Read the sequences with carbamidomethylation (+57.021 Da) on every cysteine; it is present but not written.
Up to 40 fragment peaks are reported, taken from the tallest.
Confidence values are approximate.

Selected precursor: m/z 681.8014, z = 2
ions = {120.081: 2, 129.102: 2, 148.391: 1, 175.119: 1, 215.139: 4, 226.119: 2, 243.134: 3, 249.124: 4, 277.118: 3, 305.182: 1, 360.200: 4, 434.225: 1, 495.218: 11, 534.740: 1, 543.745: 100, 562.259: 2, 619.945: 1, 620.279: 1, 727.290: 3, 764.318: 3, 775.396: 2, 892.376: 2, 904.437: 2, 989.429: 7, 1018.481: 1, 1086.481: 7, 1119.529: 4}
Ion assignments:
mz,ion
120.081,imm F
175.119,y1
226.119,PQ internal
249.124,a2
277.118,b2
360.200,y3
495.218,y9++
534.740,y10-H2O++
543.745,y10++
562.259,y5
764.318,y7
892.376,y8
989.429,y9
1086.481,y10
Putative peptide: FEPPQSDSDGQR (very high, 99%)
PTMs: none | Mass error: +2.5 ppm | Bonds covered: 7 of 11 | Residues whose order the peaks leave open: F1-E2, S6-D7, S8-D9, G10-Q11
Apparently also in the isolation window: IETNENNLESAK (2+), giving b2 243.134, y3 305.182, y4 434.225, y7 775.396, y8 904.437, y9 1018.481, y10 1119.529

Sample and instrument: Biological source: Cricetulus griseus. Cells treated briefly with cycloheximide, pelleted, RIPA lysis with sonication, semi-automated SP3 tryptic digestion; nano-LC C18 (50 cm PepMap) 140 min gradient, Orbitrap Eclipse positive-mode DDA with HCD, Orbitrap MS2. Experimental condition: strain: CHO-K1GS (non-antibody producing); material: cell pellet; medium: CD FortiCHO with 4 mM L-glutamine; treatment: cycloheximide before harvest; dose: 100 µg/ml for 5 min; time: 96 h (exponential phase). Protein cleavage by trypsin. Mass spectrometer Orbitrap Eclipse, fragmentation HCD.